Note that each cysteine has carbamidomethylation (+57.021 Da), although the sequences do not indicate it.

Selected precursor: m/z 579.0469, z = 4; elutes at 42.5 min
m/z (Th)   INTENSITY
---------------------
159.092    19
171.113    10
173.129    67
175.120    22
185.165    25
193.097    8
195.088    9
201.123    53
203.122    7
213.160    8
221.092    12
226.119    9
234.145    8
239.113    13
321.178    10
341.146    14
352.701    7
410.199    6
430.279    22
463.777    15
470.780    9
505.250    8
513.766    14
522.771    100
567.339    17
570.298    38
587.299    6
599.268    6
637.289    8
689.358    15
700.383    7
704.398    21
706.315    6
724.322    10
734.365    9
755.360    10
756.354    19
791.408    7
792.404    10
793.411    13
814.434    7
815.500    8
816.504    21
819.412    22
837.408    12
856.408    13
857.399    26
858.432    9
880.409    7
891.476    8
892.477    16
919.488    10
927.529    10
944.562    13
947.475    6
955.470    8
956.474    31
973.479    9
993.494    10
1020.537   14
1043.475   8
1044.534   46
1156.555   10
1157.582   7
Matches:
  IGWGHQASVGYLPQDHHGVVR (confidence 0.99)
Mods: none
Chemical formula: C104H153N33O28
Calculated mass: 2312.1563 Da
Matched intensity: 35%
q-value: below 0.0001
From protein: Probable ATP-binding protein YbiT (MXAN_4586, Q1D3L9)
Protein's organism: Myxococcus xanthus
Stretches of unproven order: I1-G2, W3-S8, Q14-D15, G18-V20
Explained peaks: 175.120 y1 | 430.279 y4 | 567.339 y5 | 704.398 y6 | 352.701 y6^2 | 947.475 y8 | 1044.534 y9 | 522.771 y9^2 | 689.358 y12^2 | 171.113 b2 | 837.408 b8 | 993.494 b10 | 1156.555 b11 | 513.766 y9-H2O^2 | 410.199 b8-H2O^2 | 341.146 PQD internal | 159.092 immonium W

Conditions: The sample comes from Myxococcus xanthus DK 1622. The sample: strain: DK1622 derivative. The proteins were cleaved with trypsin. MS/MS acquired on Q Exactive.